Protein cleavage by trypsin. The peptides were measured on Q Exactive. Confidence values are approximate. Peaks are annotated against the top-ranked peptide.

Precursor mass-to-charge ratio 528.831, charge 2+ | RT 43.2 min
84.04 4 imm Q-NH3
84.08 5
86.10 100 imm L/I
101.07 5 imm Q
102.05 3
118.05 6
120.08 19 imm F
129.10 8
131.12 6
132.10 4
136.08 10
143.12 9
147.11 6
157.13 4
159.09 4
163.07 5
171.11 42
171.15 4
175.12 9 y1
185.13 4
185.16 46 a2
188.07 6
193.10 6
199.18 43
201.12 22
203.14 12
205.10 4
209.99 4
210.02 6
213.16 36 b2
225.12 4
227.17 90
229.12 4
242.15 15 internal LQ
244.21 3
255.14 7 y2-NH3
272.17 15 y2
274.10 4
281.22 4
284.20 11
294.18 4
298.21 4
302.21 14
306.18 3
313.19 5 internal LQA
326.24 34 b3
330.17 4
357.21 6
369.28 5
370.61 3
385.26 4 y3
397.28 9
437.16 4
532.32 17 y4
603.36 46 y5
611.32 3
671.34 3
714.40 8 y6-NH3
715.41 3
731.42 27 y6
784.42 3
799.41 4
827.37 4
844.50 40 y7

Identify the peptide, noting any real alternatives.
LVLQAFLPR
P(correct): 0.99
Not ruled out: none close

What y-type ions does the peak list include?
y1, y2, y3, y4, y5, y6 and y7.

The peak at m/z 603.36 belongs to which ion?
m/z 603.36 = y5; the last 5 residues (AFLPR), charge 1+.